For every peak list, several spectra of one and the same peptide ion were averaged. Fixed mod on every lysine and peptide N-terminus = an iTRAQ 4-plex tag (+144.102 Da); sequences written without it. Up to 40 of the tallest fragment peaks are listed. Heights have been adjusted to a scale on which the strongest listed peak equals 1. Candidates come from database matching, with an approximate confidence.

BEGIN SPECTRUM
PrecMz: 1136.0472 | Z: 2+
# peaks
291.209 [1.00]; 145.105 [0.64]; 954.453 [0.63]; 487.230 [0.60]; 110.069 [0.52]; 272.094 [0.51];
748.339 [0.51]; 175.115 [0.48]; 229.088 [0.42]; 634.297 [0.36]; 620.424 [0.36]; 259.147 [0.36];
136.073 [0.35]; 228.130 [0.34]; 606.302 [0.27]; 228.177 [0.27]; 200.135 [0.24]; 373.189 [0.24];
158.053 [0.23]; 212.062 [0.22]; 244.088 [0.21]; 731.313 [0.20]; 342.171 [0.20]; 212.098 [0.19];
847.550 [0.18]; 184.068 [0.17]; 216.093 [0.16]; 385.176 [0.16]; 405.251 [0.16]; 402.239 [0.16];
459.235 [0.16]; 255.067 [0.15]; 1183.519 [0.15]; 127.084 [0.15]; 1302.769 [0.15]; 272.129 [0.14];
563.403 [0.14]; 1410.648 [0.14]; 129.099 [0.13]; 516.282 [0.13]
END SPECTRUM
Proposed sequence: NNNFNININDSYSTNINR 99%
Mods: only the fixed ones; Formula: C92[13C]3H147N30[15N]O34; Theoretical neutral mass: 2270.0798 Da
Fragment annotation:
136.073,immonium Y
145.105,intact tag
175.115,y1
259.147,b1
272.129,y2-17
342.171,int. NIN
373.189,b2
402.239,y3
459.235,a3
487.230,b3
516.282,y4
606.302,a4
634.297,b4
731.313,b5-17
748.339,b5
954.453,y8
1183.519,y10
1410.648,y12

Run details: The sample was prepared from Plasmodium falciparum. Peptide fragmentation: HCD.